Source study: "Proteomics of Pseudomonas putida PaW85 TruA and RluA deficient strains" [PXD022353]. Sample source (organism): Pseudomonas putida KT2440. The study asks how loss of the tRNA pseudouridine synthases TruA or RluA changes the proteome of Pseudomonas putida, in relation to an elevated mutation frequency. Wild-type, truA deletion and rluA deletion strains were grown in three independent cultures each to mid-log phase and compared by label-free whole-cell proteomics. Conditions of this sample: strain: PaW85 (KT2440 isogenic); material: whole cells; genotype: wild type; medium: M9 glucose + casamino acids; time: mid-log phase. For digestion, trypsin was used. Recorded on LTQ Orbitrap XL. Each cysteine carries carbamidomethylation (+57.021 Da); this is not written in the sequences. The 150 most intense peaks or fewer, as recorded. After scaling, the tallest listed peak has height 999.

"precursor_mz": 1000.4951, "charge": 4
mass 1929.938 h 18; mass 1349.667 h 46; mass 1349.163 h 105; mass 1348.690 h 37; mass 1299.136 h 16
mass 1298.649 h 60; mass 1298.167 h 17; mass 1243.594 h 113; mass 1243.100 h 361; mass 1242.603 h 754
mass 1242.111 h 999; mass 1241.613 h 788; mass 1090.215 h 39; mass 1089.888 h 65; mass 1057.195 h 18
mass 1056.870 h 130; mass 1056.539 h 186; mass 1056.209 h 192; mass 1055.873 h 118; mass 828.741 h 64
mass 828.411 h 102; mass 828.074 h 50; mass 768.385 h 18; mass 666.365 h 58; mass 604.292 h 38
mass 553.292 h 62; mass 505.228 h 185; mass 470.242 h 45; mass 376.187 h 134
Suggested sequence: DFLEVETPMLQTIPGGAAAKPFETHHNALDMAMFLR - 90%
Mods: none | Chemical formula: C179H276N46O52S3 | Explained intensity: 88% | Cleavages seen: 9 of 35 | Protein: Lysine--tRNA ligase (lysS, Q88MS3) | Position in protein: 197-232 | Species: Pseudomonas putida
Fragment matches:
376.19,b3
470.24,int(PMLQ)
505.23,b4
604.29,b5
768.39,y6
828.07,y23+++
828.41,y23+++ M+1
828.74,y23+++ M+2
1055.87,y29+++
1056.21,y29+++ M+1
1056.54,y29+++ M+2
1056.87,y29+++ M+3
1241.61,y23++
1242.11,y23++ M+1
1242.60,y23++ M+2
1243.10,y23++ M+3
1298.17,y24++
1348.69,y25++
1929.94,y16